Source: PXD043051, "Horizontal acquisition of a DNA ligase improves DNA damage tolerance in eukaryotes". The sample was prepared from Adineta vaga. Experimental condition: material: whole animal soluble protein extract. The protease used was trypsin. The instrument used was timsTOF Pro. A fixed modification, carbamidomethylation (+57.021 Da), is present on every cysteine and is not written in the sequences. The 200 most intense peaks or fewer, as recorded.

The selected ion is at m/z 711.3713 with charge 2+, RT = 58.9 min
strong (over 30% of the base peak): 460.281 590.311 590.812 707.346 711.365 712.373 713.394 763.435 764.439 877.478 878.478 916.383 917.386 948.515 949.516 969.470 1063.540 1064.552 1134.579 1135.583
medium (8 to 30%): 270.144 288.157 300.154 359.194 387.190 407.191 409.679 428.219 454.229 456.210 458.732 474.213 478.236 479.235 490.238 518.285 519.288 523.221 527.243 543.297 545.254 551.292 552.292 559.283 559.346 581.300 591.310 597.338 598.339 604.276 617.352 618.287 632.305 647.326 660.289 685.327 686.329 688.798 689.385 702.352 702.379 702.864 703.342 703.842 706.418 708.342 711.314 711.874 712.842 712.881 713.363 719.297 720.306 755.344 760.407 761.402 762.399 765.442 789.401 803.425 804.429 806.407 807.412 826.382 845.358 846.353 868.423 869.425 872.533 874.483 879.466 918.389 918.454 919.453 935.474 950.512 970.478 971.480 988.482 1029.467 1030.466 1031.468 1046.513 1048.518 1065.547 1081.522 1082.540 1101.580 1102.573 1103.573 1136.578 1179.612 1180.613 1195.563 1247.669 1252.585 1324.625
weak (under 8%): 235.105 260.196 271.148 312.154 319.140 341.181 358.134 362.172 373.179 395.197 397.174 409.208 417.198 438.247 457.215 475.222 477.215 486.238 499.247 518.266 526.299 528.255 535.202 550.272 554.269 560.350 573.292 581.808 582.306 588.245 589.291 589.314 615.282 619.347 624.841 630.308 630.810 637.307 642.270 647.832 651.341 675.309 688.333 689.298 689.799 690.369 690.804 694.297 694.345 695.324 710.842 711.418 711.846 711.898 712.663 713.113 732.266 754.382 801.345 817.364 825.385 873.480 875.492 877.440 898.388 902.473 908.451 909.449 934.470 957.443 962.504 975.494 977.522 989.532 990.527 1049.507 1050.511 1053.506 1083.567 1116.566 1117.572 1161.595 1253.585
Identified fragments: {"270.144": "b3-H2O", "271.148": "b3-H2O 13C", "288.157": "b3", "300.154": "int(LAD)", "319.140": "int(NGF)", "341.181": "b4-H2O", "358.134": "int(DANG)", "359.194": "b4", "362.172": "int(FVD)", "387.190": "int(SLAD)", "456.210": "b5-H2O", "457.215": "b5-H2O 13C", "460.281": "y4", "474.213": "b5", "527.243": "b6-H2O", "545.254": "b6", "559.283": "y11-NH3 2+", "559.346": "y5", "560.350": "y5 13C", "642.270": "b7-NH3", "689.385": "y6-NH3", "702.352": "precursor-H2O 2+", "702.864": "precursor-NH3 2+", "706.418": "y6", "711.365": "precursor 2+", "763.435": "y7", "764.439": "y7 13C", "765.442": "y7 13C2", "846.353": "b9-NH3", "877.478": "y8", "878.478": "y8 13C", "948.515": "y9", "949.516": "y9 13C", "950.512": "y9 13C2", "1046.513": "y10-NH3", "1063.540": "y10", "1064.552": "y10 13C", "1065.547": "y10 13C2", "1116.566": "y11-H2O", "1117.572": "y11-H2O 13C", "1134.579": "y11", "1135.583": "y11 13C", "1136.578": "y11 13C2", "1247.669": "y12"}
Peptide: SSLADANGFVDVVK
ID confidence: 0.99
Also possible: none close
Formula: C62H100N16O22
Mass error: +5.8 ppm
Explained intensity: 37%
Bonds covered: 9 of 13